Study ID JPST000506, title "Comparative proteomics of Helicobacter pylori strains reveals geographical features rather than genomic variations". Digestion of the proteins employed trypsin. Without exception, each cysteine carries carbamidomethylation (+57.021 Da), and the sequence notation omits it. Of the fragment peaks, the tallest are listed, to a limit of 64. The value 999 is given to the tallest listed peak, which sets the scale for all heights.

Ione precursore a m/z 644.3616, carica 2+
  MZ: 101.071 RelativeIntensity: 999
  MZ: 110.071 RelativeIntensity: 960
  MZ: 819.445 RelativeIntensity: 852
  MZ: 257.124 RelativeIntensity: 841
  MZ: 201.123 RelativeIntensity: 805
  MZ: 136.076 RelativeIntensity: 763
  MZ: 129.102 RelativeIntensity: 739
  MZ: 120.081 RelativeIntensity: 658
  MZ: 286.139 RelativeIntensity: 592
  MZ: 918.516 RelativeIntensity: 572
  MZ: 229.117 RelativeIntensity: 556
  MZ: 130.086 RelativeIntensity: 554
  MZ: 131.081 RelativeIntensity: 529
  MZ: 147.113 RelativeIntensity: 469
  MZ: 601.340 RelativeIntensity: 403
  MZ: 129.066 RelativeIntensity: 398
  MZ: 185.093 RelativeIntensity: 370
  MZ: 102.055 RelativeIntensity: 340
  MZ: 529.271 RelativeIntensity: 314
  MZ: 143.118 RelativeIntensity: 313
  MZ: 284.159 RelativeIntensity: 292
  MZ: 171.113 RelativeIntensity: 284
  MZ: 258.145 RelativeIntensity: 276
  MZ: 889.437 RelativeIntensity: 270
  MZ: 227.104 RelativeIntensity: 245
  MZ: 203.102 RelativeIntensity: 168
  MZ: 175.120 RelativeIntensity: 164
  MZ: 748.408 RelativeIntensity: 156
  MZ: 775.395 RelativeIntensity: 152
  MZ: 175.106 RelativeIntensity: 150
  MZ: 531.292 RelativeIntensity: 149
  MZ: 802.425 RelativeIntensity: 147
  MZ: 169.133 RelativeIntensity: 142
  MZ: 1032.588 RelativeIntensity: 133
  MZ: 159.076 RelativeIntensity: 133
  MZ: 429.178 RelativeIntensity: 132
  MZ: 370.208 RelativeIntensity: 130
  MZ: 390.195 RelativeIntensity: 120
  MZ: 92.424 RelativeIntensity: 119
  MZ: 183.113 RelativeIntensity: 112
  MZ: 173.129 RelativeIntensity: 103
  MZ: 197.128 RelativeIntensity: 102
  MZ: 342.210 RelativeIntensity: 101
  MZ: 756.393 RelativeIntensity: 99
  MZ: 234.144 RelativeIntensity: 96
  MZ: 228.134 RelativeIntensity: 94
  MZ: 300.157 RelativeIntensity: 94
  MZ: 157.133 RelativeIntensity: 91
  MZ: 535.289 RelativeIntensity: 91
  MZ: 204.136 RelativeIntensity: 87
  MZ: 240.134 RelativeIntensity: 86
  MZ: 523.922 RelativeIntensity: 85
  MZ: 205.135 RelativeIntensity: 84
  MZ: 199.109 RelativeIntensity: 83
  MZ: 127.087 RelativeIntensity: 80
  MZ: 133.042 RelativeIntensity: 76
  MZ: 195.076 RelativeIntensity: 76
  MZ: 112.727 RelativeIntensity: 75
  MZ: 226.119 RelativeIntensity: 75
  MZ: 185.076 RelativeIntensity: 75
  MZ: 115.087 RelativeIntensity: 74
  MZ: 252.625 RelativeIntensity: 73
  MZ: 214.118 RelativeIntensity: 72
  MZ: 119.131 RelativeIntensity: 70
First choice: GAQIVAFGALANR
Match confidence: 99%
PTMs: none | Formula: C57H94N18O16 | Calculated mass: 1286.7095 Da | Mass error: -0.7 ppm | Explained intensity: 31% | Protein: Orotate phosphoribosyltransferase (pyrE, P56162) | Organism: Helicobacter pylori | Neutral mass: 1286.709 Da | Order not fixed by the main ion series: G1-A2, G8-N12
Assignments:
  MZ: 101.071 RelativeIntensity: 999 ion: a2
  MZ: 110.071 RelativeIntensity: 960 ion: ?
  MZ: 819.445 RelativeIntensity: 852 ion: y8
  MZ: 257.124 RelativeIntensity: 841 ion: b3
  MZ: 201.123 RelativeIntensity: 805 ion: ?
  MZ: 136.076 RelativeIntensity: 763 ion: ?
  MZ: 129.102 RelativeIntensity: 739 ion: ?
  MZ: 120.081 RelativeIntensity: 658 ion: Imm-F
  MZ: 286.139 RelativeIntensity: 592 ion: ?
  MZ: 918.516 RelativeIntensity: 572 ion: y9
  MZ: 229.117 RelativeIntensity: 556 ion: ?
  MZ: 130.086 RelativeIntensity: 554 ion: ?
  MZ: 131.081 RelativeIntensity: 529 ion: ?
  MZ: 147.113 RelativeIntensity: 469 ion: ?
  MZ: 601.340 RelativeIntensity: 403 ion: y6
  MZ: 129.066 RelativeIntensity: 398 ion: b2
  MZ: 185.093 RelativeIntensity: 370 ion: ?
  MZ: 102.055 RelativeIntensity: 340 ion: ?
  MZ: 529.271 RelativeIntensity: 314 ion: ?
  MZ: 143.118 RelativeIntensity: 313 ion: ?
  MZ: 284.159 RelativeIntensity: 292 ion: ?
  MZ: 171.113 RelativeIntensity: 284 ion: ?
  MZ: 258.145 RelativeIntensity: 276 ion: ?
  MZ: 889.437 RelativeIntensity: 270 ion: ?
  MZ: 227.104 RelativeIntensity: 245 ion: ?
  MZ: 203.102 RelativeIntensity: 168 ion: ?
  MZ: 175.120 RelativeIntensity: 164 ion: y1
  MZ: 748.408 RelativeIntensity: 156 ion: y7
  MZ: 775.395 RelativeIntensity: 152 ion: ?
  MZ: 175.106 RelativeIntensity: 150 ion: ?
  MZ: 531.292 RelativeIntensity: 149 ion: ?
  MZ: 802.425 RelativeIntensity: 147 ion: y8-NH3
  MZ: 169.133 RelativeIntensity: 142 ion: ?
  MZ: 1032.588 RelativeIntensity: 133 ion: ?
  MZ: 159.076 RelativeIntensity: 133 ion: ?
  MZ: 429.178 RelativeIntensity: 132 ion: ?
  MZ: 370.208 RelativeIntensity: 130 ion: b4
  MZ: 390.195 RelativeIntensity: 120 ion: ?
  MZ: 92.424 RelativeIntensity: 119 ion: ?
  MZ: 183.113 RelativeIntensity: 112 ion: ?
  MZ: 173.129 RelativeIntensity: 103 ion: ?
  MZ: 197.128 RelativeIntensity: 102 ion: ?
  MZ: 342.210 RelativeIntensity: 101 ion: a4
  MZ: 756.393 RelativeIntensity: 99 ion: ?
  MZ: 234.144 RelativeIntensity: 96 ion: ?
  MZ: 228.134 RelativeIntensity: 94 ion: ?
  MZ: 300.157 RelativeIntensity: 94 ion: ?
  MZ: 157.133 RelativeIntensity: 91 ion: ?
  MZ: 535.289 RelativeIntensity: 91 ion: ?
  MZ: 204.136 RelativeIntensity: 87 ion: ?
  MZ: 240.134 RelativeIntensity: 86 ion: ?
  MZ: 523.922 RelativeIntensity: 85 ion: ?
  MZ: 205.135 RelativeIntensity: 84 ion: ?
  MZ: 199.109 RelativeIntensity: 83 ion: ?
  MZ: 127.087 RelativeIntensity: 80 ion: ?
  MZ: 133.042 RelativeIntensity: 76 ion: ?
  MZ: 195.076 RelativeIntensity: 76 ion: ?
  MZ: 112.727 RelativeIntensity: 75 ion: ?
  MZ: 226.119 RelativeIntensity: 75 ion: ?
  MZ: 185.076 RelativeIntensity: 75 ion: ?
  MZ: 115.087 RelativeIntensity: 74 ion: ?
  MZ: 252.625 RelativeIntensity: 73 ion: ?
  MZ: 214.118 RelativeIntensity: 72 ion: ?
  MZ: 119.131 RelativeIntensity: 70 ion: ?